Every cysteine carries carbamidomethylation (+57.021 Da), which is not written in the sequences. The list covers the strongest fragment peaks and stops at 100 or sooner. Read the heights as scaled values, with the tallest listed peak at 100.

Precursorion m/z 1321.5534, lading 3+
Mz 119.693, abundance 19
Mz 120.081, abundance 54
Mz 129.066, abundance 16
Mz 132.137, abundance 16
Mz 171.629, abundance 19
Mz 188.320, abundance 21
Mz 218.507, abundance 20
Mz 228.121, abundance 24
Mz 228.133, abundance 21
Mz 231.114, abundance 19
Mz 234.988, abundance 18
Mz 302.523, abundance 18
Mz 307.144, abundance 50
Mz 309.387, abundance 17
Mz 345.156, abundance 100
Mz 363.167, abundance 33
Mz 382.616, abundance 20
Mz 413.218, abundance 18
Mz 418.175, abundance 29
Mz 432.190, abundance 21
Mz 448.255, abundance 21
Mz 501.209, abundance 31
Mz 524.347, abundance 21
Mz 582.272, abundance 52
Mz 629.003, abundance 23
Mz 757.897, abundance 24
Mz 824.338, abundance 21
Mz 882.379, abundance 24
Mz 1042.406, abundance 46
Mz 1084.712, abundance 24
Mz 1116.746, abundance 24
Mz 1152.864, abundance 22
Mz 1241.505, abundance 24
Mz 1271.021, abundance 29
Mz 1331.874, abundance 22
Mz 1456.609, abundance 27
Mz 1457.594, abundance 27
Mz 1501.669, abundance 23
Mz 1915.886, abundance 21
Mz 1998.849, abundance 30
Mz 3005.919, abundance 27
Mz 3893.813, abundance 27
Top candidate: FGGTICSGNVWDQASCHSPTACLSQAQCGQDFQCK 90%
PTMs: only the fixed ones | Molecular formula: C162H244N50O57S5 | Calculated monoisotopic mass: 3961.6335 Da | Precursor error: +1.2 ppm | Precursor neutral mass: 3961.638 Da | Order not fixed by the main ion series: F1-T4, I5-Q13, A14-S18, P19-L23, S24-Q25, A26-Q27, G29-D31, F32-Q33, C34-K35
Peak identities: F immonium 120.081, y_2 307.144, b_4-18 345.156, b_4 363.167, y_3-17 418.175, internal GTIC 432.190, internal WDQA 501.209, y_4 582.272, y_7 882.379, y_8 1042.406, y_10 1241.505, y_22^2 1271.021, y_12 1456.609, y_17 1998.849

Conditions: The enzyme used for digestion was trypsin. The instrument was Q Exactive.